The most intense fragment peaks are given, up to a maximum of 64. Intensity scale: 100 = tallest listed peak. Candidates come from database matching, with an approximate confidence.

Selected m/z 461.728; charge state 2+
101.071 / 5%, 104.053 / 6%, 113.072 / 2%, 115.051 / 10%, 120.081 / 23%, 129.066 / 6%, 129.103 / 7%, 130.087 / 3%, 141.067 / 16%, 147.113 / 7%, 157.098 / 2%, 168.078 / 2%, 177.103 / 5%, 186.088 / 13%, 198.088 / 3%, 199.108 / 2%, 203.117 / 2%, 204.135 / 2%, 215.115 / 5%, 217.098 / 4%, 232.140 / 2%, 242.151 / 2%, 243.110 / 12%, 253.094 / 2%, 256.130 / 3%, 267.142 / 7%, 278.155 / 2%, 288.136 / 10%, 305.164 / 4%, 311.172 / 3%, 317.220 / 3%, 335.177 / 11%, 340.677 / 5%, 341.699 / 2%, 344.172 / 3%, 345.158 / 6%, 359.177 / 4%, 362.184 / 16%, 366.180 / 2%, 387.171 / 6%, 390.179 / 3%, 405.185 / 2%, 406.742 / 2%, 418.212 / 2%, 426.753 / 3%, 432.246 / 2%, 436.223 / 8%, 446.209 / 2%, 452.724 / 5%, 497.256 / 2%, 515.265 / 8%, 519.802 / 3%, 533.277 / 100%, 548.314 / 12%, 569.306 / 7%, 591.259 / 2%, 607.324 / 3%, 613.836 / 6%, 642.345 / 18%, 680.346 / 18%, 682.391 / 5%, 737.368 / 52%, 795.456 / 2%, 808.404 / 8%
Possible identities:
  GGAGFPTGMK	99%
Modifications: none; Chemical formula: C40H63N11O12S; Explained intensity: 70%; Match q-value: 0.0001
Ions assigned:
- 101.071: internal GA-28
- 104.053: imm M
- 115.051: b_2
- 120.081: imm F
- 129.066: internal GA
- 129.103: y_1-18
- 130.087: y_1-17
- 147.113: y_1
- 168.078: b_3-18
- 186.088: b_3
- 199.108: internal PT
- 215.115: a_4
- 243.110: b_4
- 256.130: internal PTG
- 267.142: y_5^2+
- 278.155: y_2
- 335.177: y_3
- 340.677: y_6^2+
- 362.184: a_5
- 387.171: internal PTGM
- 390.179: b_5
- 418.212: y_4-18
- 436.223: y_4
- 452.724: parent-18^2+
- 515.265: y_5-18
- 533.277: y_5
- 680.346: y_6
- 737.368: y_7
- 808.404: y_8

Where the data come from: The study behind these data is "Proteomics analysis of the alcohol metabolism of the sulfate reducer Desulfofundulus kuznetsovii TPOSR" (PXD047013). The specimen is from Desulfofundulus sp. TPOSR. Recorded for this sample: strain: TPOSR (DSM 110707); genome: GCF_011393055.1; material: cells; treatment: lactate (20 mM) as electron donor; time: mid-exponential phase. Digestion of the proteins employed trypsin. The spectra come from Orbitrap Exploris 480, and fragmentation was by HCD.